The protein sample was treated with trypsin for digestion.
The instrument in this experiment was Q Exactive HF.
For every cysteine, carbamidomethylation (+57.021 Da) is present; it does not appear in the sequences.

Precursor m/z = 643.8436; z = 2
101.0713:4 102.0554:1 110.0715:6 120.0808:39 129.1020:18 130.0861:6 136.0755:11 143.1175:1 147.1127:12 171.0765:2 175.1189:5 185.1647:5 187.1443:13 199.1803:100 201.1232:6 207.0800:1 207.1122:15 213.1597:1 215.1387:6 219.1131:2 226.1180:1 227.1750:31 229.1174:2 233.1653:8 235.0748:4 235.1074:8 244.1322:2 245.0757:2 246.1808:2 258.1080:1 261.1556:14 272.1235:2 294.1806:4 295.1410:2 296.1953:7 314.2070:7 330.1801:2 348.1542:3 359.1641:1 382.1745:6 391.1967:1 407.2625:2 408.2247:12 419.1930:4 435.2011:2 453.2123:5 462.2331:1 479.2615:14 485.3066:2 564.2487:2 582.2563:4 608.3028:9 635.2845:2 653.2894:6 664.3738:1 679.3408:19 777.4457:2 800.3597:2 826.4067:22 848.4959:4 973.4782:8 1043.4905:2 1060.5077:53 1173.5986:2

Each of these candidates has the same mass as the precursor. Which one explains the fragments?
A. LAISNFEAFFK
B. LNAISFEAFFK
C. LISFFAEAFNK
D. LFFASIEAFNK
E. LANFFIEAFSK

Candidate C. Matched ions (b and y): 3 for A, 3 for B, 12 for C, 6 for D and 2 for E.

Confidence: very strong
Fragment matches: 147.1127 y1 | 261.1556 y2 | 408.2247 y3 | 479.2615 y4 | 608.3028 y5 | 679.3408 y6 | 826.4067 y7 | 973.4782 y8 | 1060.5077 y9 | 1173.5986 y10 | 227.1750 b2 | 314.2070 b3 | 129.1020 y1-18 | 130.0861 y1-17 | 244.1322 y2-17 | 391.1967 y3-17 | 462.2331 y4-17 | 1043.4905 y9-17 | 296.1953 b3-18 | 199.1803 a2 | 201.1232 int. IS | 207.1122 int. SF-28 | 219.1131 int. FA | 235.1074 int. SF | 272.1235 int. AEA | 348.1542 int. FAE | 382.1745 int. SFF | 419.1930 int. FAEA | 453.2123 int. SFFA | 102.0554 imm. E | 120.0808 imm. F